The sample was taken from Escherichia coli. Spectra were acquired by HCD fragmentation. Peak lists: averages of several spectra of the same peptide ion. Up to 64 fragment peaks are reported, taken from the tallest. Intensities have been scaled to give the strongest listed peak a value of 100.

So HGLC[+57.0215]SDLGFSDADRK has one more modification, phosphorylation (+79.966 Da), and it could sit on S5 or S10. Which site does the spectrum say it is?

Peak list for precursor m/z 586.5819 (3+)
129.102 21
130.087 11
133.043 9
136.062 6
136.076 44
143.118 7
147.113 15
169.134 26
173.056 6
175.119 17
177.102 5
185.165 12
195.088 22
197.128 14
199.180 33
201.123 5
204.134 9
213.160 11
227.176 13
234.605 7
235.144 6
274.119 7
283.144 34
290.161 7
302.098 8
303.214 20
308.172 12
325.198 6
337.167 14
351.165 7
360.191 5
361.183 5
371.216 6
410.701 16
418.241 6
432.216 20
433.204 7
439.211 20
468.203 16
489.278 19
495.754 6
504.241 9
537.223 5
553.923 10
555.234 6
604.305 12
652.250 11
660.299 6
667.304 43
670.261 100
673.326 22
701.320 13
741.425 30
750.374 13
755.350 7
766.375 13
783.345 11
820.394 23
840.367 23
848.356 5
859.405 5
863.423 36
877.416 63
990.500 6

Looking at b6 at 670.261, b7 at 783.345 and b8 at 840.367, the match is with S10, not with S5. With the modification at S10, the peptide reads HGLC[+57.0215]SDLGFS[+79.9663]DADRK.

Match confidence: 0.99
Fragment annotation: 147.113 -> y1 | 303.214 -> y2 | 418.241 -> y3 | 489.278 -> y4 | 604.305 -> y5 | 195.088 -> b2 | 308.172 -> b3 | 468.203 -> b4 | 234.605 -> b4++ | 555.234 -> b5 | 670.261 -> b6 | 783.345 -> b7 | 840.367 -> b8 | 129.102 -> y1-H2O | 130.087 -> y1-NH3 | 673.326 -> y6-H3PO4 | 337.167 -> y6-H3PO4++ | 820.394 -> y7-H3PO4 | 410.701 -> y7-H3PO4++ | 877.416 -> y8-H3PO4 | 439.211 -> y8-H3PO4++ | 990.500 -> y9-H3PO4 | 495.754 -> y9-H3PO4++ | 290.161 -> b3-H2O | 537.223 -> b5-H2O | 652.250 -> b6-H2O | 755.350 -> a7 | 553.923 -> p-H3PO4+++ | 274.119 -> internal LC[+57.0215] | 302.098 -> internal DAD | 433.204 -> internal DLGF | 133.043 -> Imm-C(cam)